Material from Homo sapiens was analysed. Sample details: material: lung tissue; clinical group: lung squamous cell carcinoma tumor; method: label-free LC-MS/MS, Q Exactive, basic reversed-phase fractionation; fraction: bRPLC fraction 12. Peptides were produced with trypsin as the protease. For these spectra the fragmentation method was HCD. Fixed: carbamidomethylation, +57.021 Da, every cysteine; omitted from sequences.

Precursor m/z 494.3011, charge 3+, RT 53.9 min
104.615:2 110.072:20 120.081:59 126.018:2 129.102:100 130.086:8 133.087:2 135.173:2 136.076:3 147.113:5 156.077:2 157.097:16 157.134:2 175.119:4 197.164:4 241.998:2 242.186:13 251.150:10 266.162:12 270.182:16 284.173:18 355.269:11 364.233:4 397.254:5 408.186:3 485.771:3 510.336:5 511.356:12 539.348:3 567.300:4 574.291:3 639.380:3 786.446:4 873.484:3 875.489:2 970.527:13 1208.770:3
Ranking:
#1 [Carbamyl]-ILKLPSFELLHK: 99%
Modifications: carbamylation on the N-terminus
Formula: C71H117N17O17
Calculated monoisotopic mass: 1479.8813 Da
Error: +0.1 ppm
Intensity explained: 88%
Species: Homo sapiens
Assigned peaks: 129.10 = a1; 120.08 = immonium F; 110.07 = immonium H; 284.17 = y2; 270.18 = b2; 157.10 = b1; 242.19 = a2; 970.53 = y8; 511.36 = b4; 266.16 = y2-H2O; 355.27 = internal-LKL; 251.15 = internal-LH; 130.09 = y1-NH3; 147.11 = y1; 510.34 = y4; 397.25 = y3; 786.45 = y6; 364.23 = internal-LLH; 873.48 = y7; 639.38 = y5; 485.77 = y8^2